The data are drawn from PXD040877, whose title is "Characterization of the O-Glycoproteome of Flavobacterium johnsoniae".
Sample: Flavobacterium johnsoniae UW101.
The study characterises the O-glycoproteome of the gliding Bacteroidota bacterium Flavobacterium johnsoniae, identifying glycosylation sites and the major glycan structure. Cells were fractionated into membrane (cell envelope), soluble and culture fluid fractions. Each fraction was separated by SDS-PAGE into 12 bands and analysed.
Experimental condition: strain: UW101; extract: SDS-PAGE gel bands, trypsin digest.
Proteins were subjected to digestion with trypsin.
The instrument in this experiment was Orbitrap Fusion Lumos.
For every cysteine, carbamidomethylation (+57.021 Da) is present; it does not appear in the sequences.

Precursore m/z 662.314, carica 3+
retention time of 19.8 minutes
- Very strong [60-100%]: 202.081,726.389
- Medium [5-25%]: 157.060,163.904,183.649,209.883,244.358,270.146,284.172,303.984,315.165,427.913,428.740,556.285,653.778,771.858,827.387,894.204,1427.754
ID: SNLENKNTDNEGINASHK
Confidence in the match: 90%
Formula: C79H129N27O33
Share of listed intensity explained: 53%
Cleavages seen: 5 of 17
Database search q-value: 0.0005
Species: Flavobacterium johnsoniae
Order not fixed by the main ion series: S1-N2, E4-E11, G12-I13, N14-S16, H17-K18
Annotation:
m/z 202.081: b2
m/z 284.172: y2
m/z 315.165: b3
m/z 556.285: y5
m/z 726.389: y7
m/z 827.387: y15-NH3²⁺